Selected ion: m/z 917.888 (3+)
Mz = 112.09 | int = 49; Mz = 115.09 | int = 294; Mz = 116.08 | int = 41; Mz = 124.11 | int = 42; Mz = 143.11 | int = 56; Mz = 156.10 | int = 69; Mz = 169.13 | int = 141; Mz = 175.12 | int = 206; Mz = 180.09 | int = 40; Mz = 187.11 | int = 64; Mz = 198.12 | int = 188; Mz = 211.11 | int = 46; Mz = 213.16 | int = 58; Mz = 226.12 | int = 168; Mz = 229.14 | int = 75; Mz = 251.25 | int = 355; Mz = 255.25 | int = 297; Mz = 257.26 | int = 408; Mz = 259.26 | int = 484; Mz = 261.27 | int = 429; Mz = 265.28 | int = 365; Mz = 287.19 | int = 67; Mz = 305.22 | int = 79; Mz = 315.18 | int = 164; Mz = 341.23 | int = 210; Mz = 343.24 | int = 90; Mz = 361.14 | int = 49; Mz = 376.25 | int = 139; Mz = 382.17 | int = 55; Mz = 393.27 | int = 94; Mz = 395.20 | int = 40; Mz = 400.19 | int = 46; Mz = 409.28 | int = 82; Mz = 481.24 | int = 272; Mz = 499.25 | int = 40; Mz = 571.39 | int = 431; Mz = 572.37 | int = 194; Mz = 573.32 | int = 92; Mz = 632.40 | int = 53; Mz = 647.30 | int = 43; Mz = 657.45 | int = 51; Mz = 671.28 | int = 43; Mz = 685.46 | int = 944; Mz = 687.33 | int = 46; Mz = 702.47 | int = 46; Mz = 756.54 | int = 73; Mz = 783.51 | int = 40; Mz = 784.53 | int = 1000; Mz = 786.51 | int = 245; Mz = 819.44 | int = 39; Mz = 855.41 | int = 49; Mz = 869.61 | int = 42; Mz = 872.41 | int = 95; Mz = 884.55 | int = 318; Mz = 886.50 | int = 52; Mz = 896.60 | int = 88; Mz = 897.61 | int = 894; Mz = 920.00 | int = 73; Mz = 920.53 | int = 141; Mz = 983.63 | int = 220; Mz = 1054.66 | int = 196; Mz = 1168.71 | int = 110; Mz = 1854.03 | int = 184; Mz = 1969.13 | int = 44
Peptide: [TMTpro]-APVIVIPQSSVSTNAVVVDLGLIR 0.90
PTMs: a TMTpro tag on the N-terminus
Chemical formula: C118[13C]7H216N30[15N]2O36
Explained intensity: 47%
Precursor neutral mass: 2750.642 Da
Residues the ladder does not order: P2-V3, P7-T13, V17-D19, L20-I23
Fragment annotation: y1 at 175.12; y5 at 571.39; y8 at 884.55; y9 at 983.63; y10 at 1054.66; y11 at 1168.71; b1 at 376.25; b3 at 572.37; b4 at 685.46; b5 at 784.53; b6 at 897.61; a6 at 869.61; internal SV at 187.11; internal PQ-28 at 198.12; internal PQ at 226.12; internal PVIV at 409.28; internal PQSSV at 499.25; immonium R-17 at 112.09

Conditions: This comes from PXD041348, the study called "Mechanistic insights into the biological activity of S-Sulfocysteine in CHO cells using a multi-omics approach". Derived from Cricetulus griseus. Conditions of this sample: run type: fraction series; strain: CHO-K1 GS; material: cells; extract: tryptic peptides, high pH reversed-phase fraction; fraction: fraction 1. For digestion, trypsin was used. Measurements were performed with timsTOF Pro as the instrument.